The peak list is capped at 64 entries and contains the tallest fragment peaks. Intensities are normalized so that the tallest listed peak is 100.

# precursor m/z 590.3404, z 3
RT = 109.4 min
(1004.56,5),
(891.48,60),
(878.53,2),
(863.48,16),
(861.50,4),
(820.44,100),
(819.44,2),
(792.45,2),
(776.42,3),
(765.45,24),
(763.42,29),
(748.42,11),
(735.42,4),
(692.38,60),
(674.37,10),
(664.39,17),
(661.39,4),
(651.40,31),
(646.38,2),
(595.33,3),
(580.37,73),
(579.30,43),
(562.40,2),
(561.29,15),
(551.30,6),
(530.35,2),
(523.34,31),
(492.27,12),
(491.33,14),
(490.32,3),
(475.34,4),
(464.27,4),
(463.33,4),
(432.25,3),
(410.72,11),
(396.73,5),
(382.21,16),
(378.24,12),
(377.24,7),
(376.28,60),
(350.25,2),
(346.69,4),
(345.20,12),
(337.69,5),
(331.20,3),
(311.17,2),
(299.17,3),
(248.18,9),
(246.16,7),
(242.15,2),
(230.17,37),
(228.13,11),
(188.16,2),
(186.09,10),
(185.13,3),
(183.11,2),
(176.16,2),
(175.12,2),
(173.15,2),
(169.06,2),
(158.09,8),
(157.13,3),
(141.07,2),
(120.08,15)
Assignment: (tmt)-DFSLAGALNAGFK(tmt)
Probability correct: 0.99
Formula: C76[13C]8H131N17[15N]2O22 | Calculated mass: 1767.9925 Da | Precursor error: +3.9 ppm | Protein's organism: Mus musculus | Precursor neutral mass: 1767.999 Da | Termini: one end was not made by the enzyme
Fragment matches: 120.08 -> imm. F | 157.13 -> LA-CO internal | 158.09 -> NA-CO internal | 185.13 -> LA internal | 186.09 -> NA internal | 228.13 -> LN internal | 230.17 -> intact tag | 242.15 -> LAG internal | 299.17 -> ALN internal | 345.20 -> b1 | 376.28 -> y1 | 464.27 -> a2 | 492.27 -> b2 | 523.34 -> y2 | 551.30 -> a3 | 561.29 -> b3-H2O | 579.30 -> b3 | 580.37 -> y3 | 651.40 -> y4 | 664.39 -> a4 | 674.37 -> b4-H2O | 692.38 -> b4 | 735.42 -> a5 | 748.42 -> y5-NH3 | 763.42 -> b5 | 765.45 -> y5 | 792.45 -> a6 | 820.44 -> b6 | 861.50 -> y6-NH3 | 863.48 -> a7 | 878.53 -> y6 | 891.48 -> b7 | 1004.56 -> b8

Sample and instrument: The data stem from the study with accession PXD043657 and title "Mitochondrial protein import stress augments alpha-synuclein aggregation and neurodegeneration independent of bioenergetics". Sample: Mus musculus. The sample: material: spinal cord, Triton X-100 insoluble fraction; extract: 0.5% Triton X-100 insoluble fraction. Enzyme used for proteolysis: trypsin. Source instrument: Orbitrap Fusion Lumos.